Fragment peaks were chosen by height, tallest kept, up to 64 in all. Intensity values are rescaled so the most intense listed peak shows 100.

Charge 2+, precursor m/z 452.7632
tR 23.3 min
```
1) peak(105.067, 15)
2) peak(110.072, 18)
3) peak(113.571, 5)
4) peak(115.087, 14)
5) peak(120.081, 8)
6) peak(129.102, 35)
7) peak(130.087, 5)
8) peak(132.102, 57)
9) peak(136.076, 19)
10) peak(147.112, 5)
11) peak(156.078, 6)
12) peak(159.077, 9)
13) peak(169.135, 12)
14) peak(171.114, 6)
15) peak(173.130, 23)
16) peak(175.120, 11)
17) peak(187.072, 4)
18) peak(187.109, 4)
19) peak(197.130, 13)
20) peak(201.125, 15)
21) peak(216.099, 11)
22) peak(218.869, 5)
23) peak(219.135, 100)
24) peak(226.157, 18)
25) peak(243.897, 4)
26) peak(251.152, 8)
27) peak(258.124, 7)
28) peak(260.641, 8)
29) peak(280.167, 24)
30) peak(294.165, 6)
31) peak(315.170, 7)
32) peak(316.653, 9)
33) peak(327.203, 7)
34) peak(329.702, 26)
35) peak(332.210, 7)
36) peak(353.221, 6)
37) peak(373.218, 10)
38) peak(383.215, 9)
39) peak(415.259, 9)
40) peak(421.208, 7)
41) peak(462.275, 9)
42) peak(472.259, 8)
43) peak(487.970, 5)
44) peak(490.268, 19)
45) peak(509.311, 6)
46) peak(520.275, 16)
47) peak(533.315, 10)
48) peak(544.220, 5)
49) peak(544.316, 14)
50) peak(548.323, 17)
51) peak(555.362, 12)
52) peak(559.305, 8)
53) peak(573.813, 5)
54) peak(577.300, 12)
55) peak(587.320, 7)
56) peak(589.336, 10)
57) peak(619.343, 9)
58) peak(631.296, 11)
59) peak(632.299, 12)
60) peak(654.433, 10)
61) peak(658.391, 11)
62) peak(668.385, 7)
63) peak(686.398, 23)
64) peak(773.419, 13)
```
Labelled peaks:
y1 132.102
y2 219.135
y4 415.259
b2 226.157
b3 327.203
b4 490.268
b5 587.320
b5²⁺ 294.165
b6 686.398
b7 773.419
y2-H2O 201.125
b4-H2O 472.259
b6-H2O 668.385
a4 462.275
a6 658.391
imm Y 136.076
Candidate: PKTYPVSL (high)
Modifications: none | Theoretical neutral mass: 903.5066 Da | Matched intensity: 40% | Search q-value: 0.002 | From protein: precorrin-2 dehydrogenase (SAMN02745219_03065, A0A1M6L6T5) | Termini: one end was not made by the enzyme | Residues the ladder does not order: P1-K2

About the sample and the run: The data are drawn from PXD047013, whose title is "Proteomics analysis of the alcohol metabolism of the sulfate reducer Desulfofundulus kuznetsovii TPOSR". This one is from Desulfofundulus sp. TPOSR. Conditions of this sample: strain: TPOSR (DSM 110707); genome: GCF_011393055.1; material: cells; treatment: lactate (20 mM) as electron donor; time: mid-exponential phase. The peptides result from digestion with trypsin. Acquisition details: instrument Orbitrap Exploris 480, fragmentation HCD.